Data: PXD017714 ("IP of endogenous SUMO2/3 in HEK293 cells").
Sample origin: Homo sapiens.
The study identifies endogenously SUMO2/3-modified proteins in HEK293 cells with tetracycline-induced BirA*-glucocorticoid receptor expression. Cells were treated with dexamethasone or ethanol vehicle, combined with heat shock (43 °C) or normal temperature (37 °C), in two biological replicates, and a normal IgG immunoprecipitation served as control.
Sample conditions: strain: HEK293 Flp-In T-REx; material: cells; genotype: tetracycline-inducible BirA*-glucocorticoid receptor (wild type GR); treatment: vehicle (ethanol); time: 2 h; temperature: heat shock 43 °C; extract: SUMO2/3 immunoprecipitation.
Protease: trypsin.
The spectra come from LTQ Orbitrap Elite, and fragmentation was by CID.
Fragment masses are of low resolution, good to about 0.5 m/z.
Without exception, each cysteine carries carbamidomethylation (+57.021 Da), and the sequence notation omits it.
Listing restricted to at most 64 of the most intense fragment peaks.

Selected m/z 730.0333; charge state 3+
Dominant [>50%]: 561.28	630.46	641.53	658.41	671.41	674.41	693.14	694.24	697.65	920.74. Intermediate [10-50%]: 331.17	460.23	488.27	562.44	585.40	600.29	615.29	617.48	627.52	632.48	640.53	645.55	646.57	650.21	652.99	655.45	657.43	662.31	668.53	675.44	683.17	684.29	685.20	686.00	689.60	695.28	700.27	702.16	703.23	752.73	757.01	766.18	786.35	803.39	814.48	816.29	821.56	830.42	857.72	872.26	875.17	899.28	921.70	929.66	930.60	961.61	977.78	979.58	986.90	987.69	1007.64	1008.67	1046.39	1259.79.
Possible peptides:
1. SENPMVQLFYGTFLTEGVR: secure
Elemental formula: C99H150N24O30S
Precursor mass error: +5.0 ppm
Matched intensity: 38%
Bonds covered: 11 of 18
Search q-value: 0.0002
From protein: Ubiquitin carboxyl-terminal hydrolase 28 (USP28, Q96RU2)
Location: 284-302
Precursor neutral mass: 2187.078 Da
Identified fragments: {"b3 or y3": 331.17, "y4": 460.23, "y5": 561.28, "y5 isotope": 562.44, "y11++": 645.55, "y6-NH3": 657.43, "b6": 658.41, "y6": 674.41, "y6 isotope": 675.44, "b12++": 684.29, "y12++": 702.16, "y13-H2O++": 757.01, "y13++": 766.18, "b7": 786.35, "y7-H2O": 803.39, "b14++": 814.48, "y7": 821.56, "y16++ or b16++": 929.66, "y9": 979.58, "y17++": 986.90, "b18++": 1007.64, "b9": 1046.39}